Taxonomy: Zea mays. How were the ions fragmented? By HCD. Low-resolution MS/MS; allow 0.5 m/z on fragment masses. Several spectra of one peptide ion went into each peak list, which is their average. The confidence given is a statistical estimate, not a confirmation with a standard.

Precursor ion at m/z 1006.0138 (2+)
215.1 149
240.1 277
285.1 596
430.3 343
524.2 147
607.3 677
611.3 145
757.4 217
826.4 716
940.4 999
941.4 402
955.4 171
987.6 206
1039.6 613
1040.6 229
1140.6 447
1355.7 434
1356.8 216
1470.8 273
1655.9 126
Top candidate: AAAAADANTNTVDPVQAAALR (probable, 90%)
Modified residues: none
Chemical formula: C83H139N27O31
Monoisotopic mass: 2010.0130 Da
Matched intensity: 69%
Bonds covered: 8 of 20
What each peak is:
215.1 149 n/a
240.1 277 n/a
285.1 596 b4
430.3 343 y4
524.2 147 b7-H2O
607.3 677 n/a
611.3 145 y6-H2O
757.4 217 b9
826.4 716 n/a
940.4 999 y9
941.4 402 y9 iso1
955.4 171 b11-NH3
987.6 206 n/a
1039.6 613 y10
1040.6 229 y10 iso1
1140.6 447 y11
1355.7 434 y13
1356.8 216 y13 iso1
1470.8 273 n/a
1655.9 126 y16